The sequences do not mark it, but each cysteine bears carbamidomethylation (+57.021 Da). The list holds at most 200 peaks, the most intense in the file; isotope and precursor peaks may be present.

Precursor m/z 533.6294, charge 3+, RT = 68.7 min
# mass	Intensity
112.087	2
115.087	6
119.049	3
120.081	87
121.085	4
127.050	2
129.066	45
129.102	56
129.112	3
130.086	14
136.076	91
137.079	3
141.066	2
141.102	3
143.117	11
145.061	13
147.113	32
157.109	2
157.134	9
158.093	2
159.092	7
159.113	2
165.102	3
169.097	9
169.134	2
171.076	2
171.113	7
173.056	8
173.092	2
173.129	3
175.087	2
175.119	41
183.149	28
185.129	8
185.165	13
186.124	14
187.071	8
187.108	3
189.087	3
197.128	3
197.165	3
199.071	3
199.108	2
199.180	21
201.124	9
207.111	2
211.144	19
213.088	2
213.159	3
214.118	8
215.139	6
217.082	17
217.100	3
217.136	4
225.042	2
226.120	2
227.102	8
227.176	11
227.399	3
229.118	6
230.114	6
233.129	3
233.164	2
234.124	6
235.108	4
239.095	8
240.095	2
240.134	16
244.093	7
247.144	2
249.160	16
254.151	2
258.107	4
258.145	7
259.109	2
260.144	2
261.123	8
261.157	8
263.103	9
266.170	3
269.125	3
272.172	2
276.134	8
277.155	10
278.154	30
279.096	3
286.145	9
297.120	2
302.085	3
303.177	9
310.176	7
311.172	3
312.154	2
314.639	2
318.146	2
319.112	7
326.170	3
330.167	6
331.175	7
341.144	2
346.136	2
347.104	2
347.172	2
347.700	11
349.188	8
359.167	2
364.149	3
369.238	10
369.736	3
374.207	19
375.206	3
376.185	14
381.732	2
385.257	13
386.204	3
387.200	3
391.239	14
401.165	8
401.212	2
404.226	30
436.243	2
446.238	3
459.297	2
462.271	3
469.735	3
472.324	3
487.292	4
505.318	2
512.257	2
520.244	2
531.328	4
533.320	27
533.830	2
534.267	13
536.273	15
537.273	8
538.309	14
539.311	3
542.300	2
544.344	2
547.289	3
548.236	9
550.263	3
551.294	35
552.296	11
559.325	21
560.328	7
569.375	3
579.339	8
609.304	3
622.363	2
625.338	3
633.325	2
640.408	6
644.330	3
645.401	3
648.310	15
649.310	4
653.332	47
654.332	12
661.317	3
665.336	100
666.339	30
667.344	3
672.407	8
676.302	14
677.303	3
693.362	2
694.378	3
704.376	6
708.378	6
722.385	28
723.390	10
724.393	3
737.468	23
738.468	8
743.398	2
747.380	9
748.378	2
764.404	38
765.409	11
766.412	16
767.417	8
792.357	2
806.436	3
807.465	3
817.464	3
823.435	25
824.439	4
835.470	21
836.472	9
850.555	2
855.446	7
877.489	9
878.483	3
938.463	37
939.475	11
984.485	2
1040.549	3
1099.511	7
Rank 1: GKYPIYLVNFTQR, firm, 99%
Theoretical neutral mass: 1597.8617 Da
Precursor error: +2.9 ppm
Matched intensity: 39%
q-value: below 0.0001
Organism: Myxococcus xanthus
Observed mass: 1597.866 Da
Annotated peaks: 665.34 y5, 136.08 imm(Y), 120.08 imm(F), 175.12 y1, 764.40 y6, 551.29 y4, 666.34 y5 13C, 404.23 y3, 722.39 b6, 835.47 b7, 559.33 b5, 374.21 int YPI, 648.31 y5-NH3, 186.12 b2, 765.41 y6 13C, 552.30 y4 13C, 723.39 b6 13C, 747.38 y6-NH3, 836.47 b7 13C, 877.49 y7, 303.18 y2, 169.10 b2-NH3, 349.19 b3, 537.27 int YPIY, 560.33 b5 13C, 331.18 b3-H2O, 704.38 b6-H2O, 487.29 int PIYL, 649.31 y5-NH3 13C, 531.33 a5, 121.09 imm(F) 13C, 387.20 y3-NH3, 137.08 imm(Y) 13C, 1040.55 y8, 446.24 b4, 129.11 imm(R), 724.39 b6 13C2, 817.46 b7-H2O, 667.34 y5 13C2, 748.38 y6-NH3 13C, 542.30 b5-NH3, 112.09 imm(R-NH3), 158.09 y1-NH3, 157.11 y1-H2O
Likely co-fragmented peptide: ILLYDEFEGHPLR, 3+, precursor 534.62. Ions: 227.18 b2, 385.26 y3, 579.34 y5, 708.38 y6, 855.45 y7, 984.49 y8, 1099.51 y9

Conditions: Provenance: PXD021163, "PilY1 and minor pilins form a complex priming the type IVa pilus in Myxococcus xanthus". Sample: Myxococcus xanthus DK 1622. Experimental condition: strain: DK1622 derivative. The peptides come from proteins digested with trypsin. Instrument used: Q Exactive.